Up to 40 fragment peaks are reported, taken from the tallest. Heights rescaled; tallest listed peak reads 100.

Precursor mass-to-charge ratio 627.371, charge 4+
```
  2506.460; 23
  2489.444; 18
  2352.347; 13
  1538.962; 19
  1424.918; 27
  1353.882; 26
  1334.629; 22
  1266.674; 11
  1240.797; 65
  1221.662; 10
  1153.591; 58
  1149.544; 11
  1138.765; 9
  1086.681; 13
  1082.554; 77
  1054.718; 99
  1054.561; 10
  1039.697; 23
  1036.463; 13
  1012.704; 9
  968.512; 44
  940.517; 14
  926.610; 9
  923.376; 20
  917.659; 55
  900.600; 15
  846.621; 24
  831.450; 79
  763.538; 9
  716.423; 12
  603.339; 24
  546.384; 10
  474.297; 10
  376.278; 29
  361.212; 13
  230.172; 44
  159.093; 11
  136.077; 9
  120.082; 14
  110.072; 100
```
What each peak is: y1 376.278, y3 846.621, y4 917.659, y5 1054.718, y6 1240.797, y7 1353.882, y8 1424.918, y9 1538.962, b1 361.212, b2 474.297, b3 603.339, b4 716.423, b5 831.450, b6 968.512, b7 1082.554, b8 1153.591, b9 1266.674, a6 940.517, a7 1054.561, p 2506.460, immonium H 110.072, immonium W 159.093, whole tag 230.172
Proposed sequence: [TMT6plex]-MIELDHNALWHALK[TMT6plex]K[TMT6plex] (almost certain, 99%)
Chemical formula: C107[13C]12H191N26[15N]3O27S; Theoretical neutral mass: 2505.4499 Da; Cleavages seen: 13 of 14; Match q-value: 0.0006; Taxon: Cupriavidus necator; Measured neutral mass: 2505.455 Da

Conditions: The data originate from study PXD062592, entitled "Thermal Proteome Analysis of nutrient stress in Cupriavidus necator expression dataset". Sampled organism(s): Cupriavidus necator H16. Conditions of this sample: strain: H16; material: cells. Cleaved with trypsin. The instrument in this experiment was Q Exactive. Peaks come from MaxQuant's processed lists, in which most multiply charged fragments are given as 1+.